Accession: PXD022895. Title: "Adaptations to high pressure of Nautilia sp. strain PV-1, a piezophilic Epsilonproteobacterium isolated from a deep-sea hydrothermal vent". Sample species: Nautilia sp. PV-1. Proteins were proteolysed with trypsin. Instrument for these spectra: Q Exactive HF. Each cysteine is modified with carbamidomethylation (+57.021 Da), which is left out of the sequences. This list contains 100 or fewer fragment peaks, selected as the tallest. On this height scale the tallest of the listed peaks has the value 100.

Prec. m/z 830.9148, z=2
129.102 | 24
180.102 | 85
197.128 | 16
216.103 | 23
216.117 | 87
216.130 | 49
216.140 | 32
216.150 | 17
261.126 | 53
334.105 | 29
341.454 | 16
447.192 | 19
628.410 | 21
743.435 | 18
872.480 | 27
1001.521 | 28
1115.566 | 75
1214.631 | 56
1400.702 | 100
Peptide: IM(+15.99)GEVNEEDLNILR
Match confidence: secure, 99%
PTMs: oxidation on M2
Molecular formula: C69H117N19O26S
Precursor mass error: +0.8 ppm
Share of listed intensity explained: 57%
Measured neutral mass: 1659.815 Da
Order not fixed by the main ion series: I1-M2, G3-E4, L10-R14
Annotated peaks:
197.128,b2-CH4SO
261.126,b2
334.105,int. M(+15.99)GE
447.192,b4
628.410,y5
743.435,y6
872.480,y7
1001.521,y8
1115.566,y9
1214.631,y10
1400.702,y12